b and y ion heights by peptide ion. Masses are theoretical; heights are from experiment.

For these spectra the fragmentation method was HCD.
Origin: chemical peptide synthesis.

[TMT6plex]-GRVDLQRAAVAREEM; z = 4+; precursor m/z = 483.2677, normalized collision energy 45
mass=150.058, height=18 y1;
mass=222.150, height=20 b2²⁺;
mass=287.192, height=10 b1;
mass=329.198, height=100 b4²⁺;
mass=352.215, height=8 b7³⁺;
mass=375.895, height=2 b8³⁺;
mass=385.740, height=13 b5²⁺;
mass=399.574, height=10 b9³⁺;
mass=432.596, height=7 b10³⁺;
mass=443.293, height=3 b2;
mass=449.769, height=21 b6²⁺;
mass=456.275, height=8 b11³⁺;
mass=508.309, height=2 b12³⁺;
mass=527.820, height=2 b7²⁺;
mass=542.361, height=2 b3;
mass=563.338, height=2 b8²⁺;
mass=564.245, height=3 y4;
mass=598.857, height=3 b9²⁺;
mass=635.282, height=20 y5;
mass=637.338, height=9 y11²⁺;
mass=648.391, height=5 b10²⁺;
mass=657.388, height=5 b4;
mass=683.909, height=6 b11²⁺;
mass=694.851, height=3 y12²⁺;
mass=734.350, height=12 y6;
mass=744.385, height=3 y13²⁺;
mass=805.387, height=11 y7;
mass=876.424, height=9 y8;
mass=898.531, height=2 b6

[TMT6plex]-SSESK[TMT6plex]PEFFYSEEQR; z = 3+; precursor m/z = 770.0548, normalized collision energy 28
mass=175.119, height=17 y1;
mass=303.178, height=60 y2;
mass=317.202, height=6 b1;
mass=404.234, height=3 b2;
mass=432.220, height=13 y3;
mass=489.287, height=98 b5²⁺;
mass=533.277, height=8 b3;
mass=537.813, height=2 b6²⁺;
mass=602.335, height=31 b7²⁺;
mass=620.309, height=3 b4;
mass=648.295, height=5 y5;
mass=675.869, height=20 b8²⁺;
mass=749.403, height=28 b9²⁺;
mass=811.358, height=4 y6;
mass=830.935, height=15 b10²⁺;
mass=844.928, height=4 y11²⁺;
mass=874.451, height=9 b11²⁺;
mass=888.444, height=11 y12²⁺;
mass=938.972, height=18 b12²⁺;
mass=958.427, height=5 y7;
mass=977.567, height=100 b5;
mass=996.481, height=6 y14²⁺;
mass=1003.493, height=41 b13²⁺;
mass=1067.523, height=15 b14²⁺;
mass=1074.620, height=5 b6;
mass=1105.495, height=8 y8;
mass=1331.590, height=8 y10

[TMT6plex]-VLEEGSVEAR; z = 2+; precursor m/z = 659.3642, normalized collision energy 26
mass=175.119, height=22 y1;
mass=246.156, height=100 y2;
mass=329.239, height=34 b1;
mass=375.199, height=1 y3;
mass=442.323, height=12 b2;
mass=474.267, height=2 y4;
mass=561.299, height=1 y5;
mass=571.365, height=17 b3;
mass=618.321, height=23 y6;
mass=700.408, height=21 b4;
mass=747.363, height=18 y7;
mass=757.429, height=5 b5;
mass=844.461, height=14 b6;
mass=876.406, height=14 y8;
mass=943.530, height=15 b7;
mass=989.490, height=42 y9;
mass=1072.572, height=85 b8;
mass=1143.609, height=15 b9

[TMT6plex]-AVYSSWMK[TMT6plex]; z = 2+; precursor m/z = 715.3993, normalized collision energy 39
mass=301.207, height=80 b1;
mass=376.276, height=100 y1;
mass=400.276, height=57 b2;
mass=507.316, height=32 y2;
mass=563.339, height=29 b3;
mass=650.371, height=20 b4;
mass=693.396, height=20 y3;
mass=737.403, height=23 b5;
mass=780.428, height=14 y4;
mass=867.460, height=19 y5;
mass=923.482, height=11 b6;
mass=1030.523, height=16 y6;
mass=1054.523, height=4 b7;
mass=1129.591, height=7 y7

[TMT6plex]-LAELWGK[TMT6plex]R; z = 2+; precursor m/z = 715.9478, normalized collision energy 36
mass=175.119, height=68 y1;
mass=343.254, height=96 b1;
mass=414.291, height=40 b2;
mass=444.784, height=28 y5²⁺;
mass=532.377, height=4 y2;
mass=543.334, height=84 b3;
mass=544.824, height=12 y7²⁺;
mass=589.398, height=24 y3;
mass=628.892, height=40 b7²⁺;
mass=656.418, height=44 b4;
mass=775.478, height=32 y4;
mass=842.497, height=24 b5;
mass=888.562, height=52 y5;
mass=899.519, height=12 b6;
mass=1017.604, height=32 y6;
mass=1088.641, height=100 y7

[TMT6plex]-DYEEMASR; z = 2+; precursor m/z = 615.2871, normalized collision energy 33
mass=175.119, height=52 y1;
mass=262.151, height=7 y2;
mass=333.188, height=6 y3;
mass=345.197, height=45 b1;
mass=464.229, height=45 y4;
mass=508.260, height=13 b2;
mass=593.271, height=29 y5;
mass=637.303, height=40 b3;
mass=722.314, height=10 y6;
mass=766.346, height=100 b4;
mass=885.377, height=61 y7;
mass=897.386, height=52 b5;
mass=968.423, height=42 b6;
mass=1055.455, height=29 b7

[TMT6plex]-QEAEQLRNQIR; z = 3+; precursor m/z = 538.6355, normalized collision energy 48
mass=175.119, height=84 y1;
mass=288.203, height=11 y2;
mass=343.706, height=2 y5²⁺;
mass=358.229, height=60 b1;
mass=400.248, height=3 y6²⁺;
mass=416.262, height=12 y3;
mass=464.278, height=9 y7²⁺;
mass=487.271, height=100 b2;
mass=528.799, height=4 y8²⁺;
mass=530.305, height=39 y4;
mass=542.801, height=11 b7²⁺;
mass=558.308, height=50 b3;
mass=564.318, height=11 y9²⁺;
mass=599.823, height=15 b8²⁺;
mass=628.839, height=4 y10²⁺;
mass=663.852, height=5 b9²⁺;
mass=687.351, height=36 b4;
mass=720.394, height=5 b10²⁺;
mass=815.410, height=16 b5;
mass=928.494, height=3 b6;
mass=1256.671, height=2 y10

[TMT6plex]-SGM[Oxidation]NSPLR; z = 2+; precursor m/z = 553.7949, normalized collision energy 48
mass=175.119, height=100 y1;
mass=288.203, height=3 y2;
mass=317.202, height=16 b1;
mass=374.224, height=21 b2;
mass=385.256, height=24 y3;
mass=472.288, height=9 y4;
mass=521.259, height=7 b3;
mass=586.331, height=20 y5;
mass=635.302, height=5 b4;
mass=722.334, height=2 b5

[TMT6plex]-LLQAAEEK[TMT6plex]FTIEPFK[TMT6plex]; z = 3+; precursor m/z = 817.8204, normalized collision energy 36
mass=310.702, height=2 y3²⁺;
mass=343.254, height=46 b1;
mass=376.276, height=31 y1;
mass=456.338, height=28 b2;
mass=523.344, height=8 y2;
mass=584.397, height=27 b3;
mass=620.397, height=100 y3;
mass=655.434, height=17 b4;
mass=671.411, height=26 b8²⁺;
mass=726.471, height=11 b5;
mass=734.452, height=18 y8²⁺;
mass=744.945, height=22 b9²⁺;
mass=749.440, height=34 y4;
mass=795.469, height=41 b10²⁺;
mass=798.974, height=14 y9²⁺;
mass=852.011, height=26 b11²⁺;
mass=855.514, height=15 b6;
mass=862.524, height=15 y5;
mass=863.495, height=13 y10²⁺;
mass=899.014, height=13 y11²⁺;
mass=916.532, height=57 b12²⁺;
mass=934.532, height=20 y12²⁺;
mass=963.571, height=21 y6;
mass=965.059, height=4 b13²⁺;
mass=984.556, height=14 b7;
mass=998.561, height=20 y13²⁺;
mass=1038.593, height=6 b14²⁺;
mass=1055.103, height=33 y14²⁺;
mass=1110.640, height=17 y7;
mass=1341.814, height=2 b8;
mass=1589.930, height=2 b10;
mass=1703.014, height=2 b11;
mass=1832.057, height=4 b12

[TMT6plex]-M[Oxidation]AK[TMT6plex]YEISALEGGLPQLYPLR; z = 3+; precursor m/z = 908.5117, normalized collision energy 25
mass=385.256, height=20 y3;
mass=443.761, height=10 y7²⁺;
mass=548.319, height=12 y4;
mass=549.307, height=17 b5²⁺;
mass=605.849, height=15 b6²⁺;
mass=649.365, height=12 b7²⁺;
mass=661.403, height=5 y5;
mass=684.883, height=24 b8²⁺;
mass=741.426, height=39 b9²⁺;
mass=805.947, height=56 b10²⁺;
mass=834.458, height=24 b11²⁺;
mass=862.968, height=20 b12²⁺;
mass=886.515, height=100 y7;
mass=919.510, height=90 b13²⁺;
mass=999.599, height=7 y8;
mass=1032.066, height=5 b15²⁺;
mass=1056.620, height=17 y9;
mass=1088.608, height=17 b16²⁺;
mass=1113.641, height=32 y10;
mass=1138.646, height=5 y18²⁺;
mass=1170.140, height=24 b17²⁺;
mass=1242.684, height=27 y11;
mass=1355.768, height=10 y12;
mass=1426.805, height=7 y13;
mass=1513.837, height=5 y14

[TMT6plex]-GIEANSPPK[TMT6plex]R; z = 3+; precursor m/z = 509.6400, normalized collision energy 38
mass=175.119, height=100 y1;
mass=287.192, height=20 b1;
mass=363.745, height=76 y4²⁺;
mass=400.276, height=28 b2;
mass=407.261, height=28 y5²⁺;
mass=499.801, height=98 y7²⁺;
mass=529.318, height=87 b3;
mass=564.322, height=30 y8²⁺;
mass=600.355, height=60 b4;
mass=620.864, height=16 y9²⁺;
mass=629.430, height=12 y3;
mass=676.901, height=56 b9²⁺;
mass=714.398, height=80 b5;
mass=726.482, height=28 y4;
mass=801.430, height=62 b6;
mass=813.514, height=14 y5;
mass=927.557, height=12 y6

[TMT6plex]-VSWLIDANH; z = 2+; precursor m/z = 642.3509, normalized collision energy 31
mass=156.077, height=100 y1;
mass=270.120, height=19 y2;
mass=329.239, height=12 b1;
mass=341.157, height=11 y3;
mass=416.271, height=9 b2;
mass=456.184, height=9 y4;
mass=569.268, height=3 y5;
mass=602.350, height=24 b3;
mass=715.434, height=52 b4;
mass=828.518, height=25 b5;
mass=943.545, height=62 b6;
mass=955.463, height=3 y8;
mass=1014.582, height=33 b7;
mass=1128.625, height=40 b8

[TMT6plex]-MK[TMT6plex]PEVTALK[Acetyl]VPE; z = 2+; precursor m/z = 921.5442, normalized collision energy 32
mass=148.060, height=1 y1;
mass=245.113, height=61 y2;
mass=344.182, height=6 y3;
mass=572.844, height=7 b6²⁺;
mass=608.362, height=34 b7²⁺;
mass=664.904, height=35 b8²⁺;
mass=718.469, height=7 b2;
mass=741.442, height=1 y11²⁺;
mass=749.957, height=100 b9²⁺;
mass=799.491, height=21 b10²⁺;
mass=944.564, height=1 b4;
mass=1043.632, height=3 b5;
mass=1144.680, height=3 b6;
mass=1215.717, height=5 b7;
mass=1328.801, height=7 b8;
mass=1498.907, height=6 b9;
mass=1597.975, height=5 b10